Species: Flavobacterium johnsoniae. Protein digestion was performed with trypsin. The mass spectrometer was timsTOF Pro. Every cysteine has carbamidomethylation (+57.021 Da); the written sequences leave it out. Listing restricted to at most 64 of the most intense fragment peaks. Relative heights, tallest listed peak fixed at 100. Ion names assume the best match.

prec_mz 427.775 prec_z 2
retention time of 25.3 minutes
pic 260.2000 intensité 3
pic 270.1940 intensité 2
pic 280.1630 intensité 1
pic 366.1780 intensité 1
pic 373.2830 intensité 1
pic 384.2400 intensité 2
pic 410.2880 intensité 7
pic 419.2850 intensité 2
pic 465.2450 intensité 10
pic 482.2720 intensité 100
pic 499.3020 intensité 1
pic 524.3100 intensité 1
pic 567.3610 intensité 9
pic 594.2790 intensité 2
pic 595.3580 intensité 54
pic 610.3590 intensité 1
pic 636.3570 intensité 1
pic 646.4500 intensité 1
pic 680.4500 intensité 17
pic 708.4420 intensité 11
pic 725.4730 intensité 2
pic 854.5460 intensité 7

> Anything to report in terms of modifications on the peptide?
No.

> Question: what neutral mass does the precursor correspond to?
853.535 Da, which is the difference m/z − 1.00728 multiplied by 2.

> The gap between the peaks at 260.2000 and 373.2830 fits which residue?
The step is 113.0830; leucine or isoleucine (L/I) has residue mass 113.0841 and matches it.

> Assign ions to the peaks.
m/z 260.20: y(2)+
m/z 270.19: b(2)+
m/z 373.28: y(3)+
m/z 465.25: b(4)-NH3+
m/z 482.27: b(4)+
m/z 567.36: a(5)+
m/z 595.36: b(5)+
m/z 680.45: a(6)+
m/z 708.44: b(6)+
m/z 854.55: p+

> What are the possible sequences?
RIPDIIK
How sure: very high, 98%
Other possibilities: none close

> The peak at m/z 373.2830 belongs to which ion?
The ion at m/z 373.2830 is y(3)+, corresponding to the last 3 residues (IIK), charge 1+.

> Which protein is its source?
N-acetyl-alpha-D-glucosaminyl L-malate synthase BshA (SAMN05444388_10250, A0A1M5IEC5), residues 213 to 219 (shared; other genes: 1).

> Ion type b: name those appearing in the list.
b2, b4, b5 and b6.